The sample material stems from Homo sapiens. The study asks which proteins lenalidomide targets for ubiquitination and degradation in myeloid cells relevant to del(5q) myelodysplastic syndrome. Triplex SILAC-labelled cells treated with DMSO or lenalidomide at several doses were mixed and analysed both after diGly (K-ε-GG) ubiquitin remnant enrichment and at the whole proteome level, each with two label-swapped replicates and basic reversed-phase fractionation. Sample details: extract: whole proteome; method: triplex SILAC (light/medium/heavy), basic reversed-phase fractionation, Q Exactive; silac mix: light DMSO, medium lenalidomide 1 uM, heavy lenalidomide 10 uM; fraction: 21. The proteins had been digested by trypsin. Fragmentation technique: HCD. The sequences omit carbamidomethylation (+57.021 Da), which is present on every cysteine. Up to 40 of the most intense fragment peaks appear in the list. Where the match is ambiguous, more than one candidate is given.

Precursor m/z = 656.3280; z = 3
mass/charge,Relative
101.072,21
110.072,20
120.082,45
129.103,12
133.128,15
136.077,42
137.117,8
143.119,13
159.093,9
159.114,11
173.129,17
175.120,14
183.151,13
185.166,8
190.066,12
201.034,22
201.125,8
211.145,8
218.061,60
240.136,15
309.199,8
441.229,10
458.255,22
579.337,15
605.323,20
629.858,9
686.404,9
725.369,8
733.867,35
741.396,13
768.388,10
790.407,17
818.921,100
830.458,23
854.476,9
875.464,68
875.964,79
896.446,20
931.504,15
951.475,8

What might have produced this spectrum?
GCLGIGRLEDQYFPWR
How sure: firm, 99%

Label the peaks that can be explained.
  175.120 y1
  458.255 y3
  605.323 y4
  768.388 y5
  896.446 y6
  733.867 y11++
  790.407 y12++
  818.921 y13++
  875.464 y14++
  218.061 b2
  441.229 y3-NH3
  190.066 a2
  101.072 Imm-Q
  120.082 Imm-F
  136.077 Imm-Y
  159.093 Imm-W
  875.964 y14++ iso1

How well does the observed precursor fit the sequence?
The computed m/z is 656.3246; the error is therefore +5.2 ppm.

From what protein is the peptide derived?
RCC1-like G exchanging factor-like protein (RCC1L, Q96I51), residues 424 to 439.

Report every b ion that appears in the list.
b2.

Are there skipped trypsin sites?
Cleavage was missed after R7, for a total of 1.